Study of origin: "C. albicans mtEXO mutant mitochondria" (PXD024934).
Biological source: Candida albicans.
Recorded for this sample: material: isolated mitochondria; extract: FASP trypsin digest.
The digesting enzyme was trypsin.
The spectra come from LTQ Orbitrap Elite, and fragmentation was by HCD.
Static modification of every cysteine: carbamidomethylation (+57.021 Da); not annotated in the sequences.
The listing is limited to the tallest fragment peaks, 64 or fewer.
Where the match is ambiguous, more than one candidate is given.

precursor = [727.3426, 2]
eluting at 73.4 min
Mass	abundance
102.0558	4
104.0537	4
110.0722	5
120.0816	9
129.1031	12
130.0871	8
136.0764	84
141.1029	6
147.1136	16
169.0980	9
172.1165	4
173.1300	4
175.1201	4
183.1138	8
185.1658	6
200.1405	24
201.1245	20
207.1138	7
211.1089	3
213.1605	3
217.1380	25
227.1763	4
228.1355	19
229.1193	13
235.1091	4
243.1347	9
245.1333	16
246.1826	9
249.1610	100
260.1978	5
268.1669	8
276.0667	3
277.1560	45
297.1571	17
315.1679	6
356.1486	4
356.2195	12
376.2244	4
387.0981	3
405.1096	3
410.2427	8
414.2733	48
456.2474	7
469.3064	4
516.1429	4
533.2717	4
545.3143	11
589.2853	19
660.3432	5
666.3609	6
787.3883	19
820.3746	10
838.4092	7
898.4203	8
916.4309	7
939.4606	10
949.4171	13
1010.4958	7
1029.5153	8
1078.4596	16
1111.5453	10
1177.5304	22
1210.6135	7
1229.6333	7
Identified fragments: 147.1136 y1 +K, 246.1826 y2 +V, 414.2733 y4 +PA, 545.3143 y5 +M, 660.3432 y6 +D, 820.3746 y7 +C, 949.4171 y8 +E, 1078.4596 y9 +E, 1177.5304 y10 +V, 277.1560 b2 +YI, 376.2244 b3 +V, 129.1031 y1-H2O, 130.0871 y1-NH3, 249.1610 a2, 141.1029 PA-CO internal, 169.0980 PA internal, 185.1658 IV-CO internal, 201.1245 VE-CO internal, 211.1089 VE-H2O internal, 213.1605 IV internal, 229.1193 VE internal, 268.1669 PAV internal, 276.0667 CD internal, 387.0981 ECD-H2O internal, 405.1096 ECD internal, 102.0558 imm. E, 104.0537 imm. M, 136.0764 imm. Y
ID: YIVEECDMPAVK (99%)
Mods: only the fixed ones | Error: +5.3 ppm | Bond coverage: 9 of 11 | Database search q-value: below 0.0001 | Precursor neutral mass: 1452.671 Da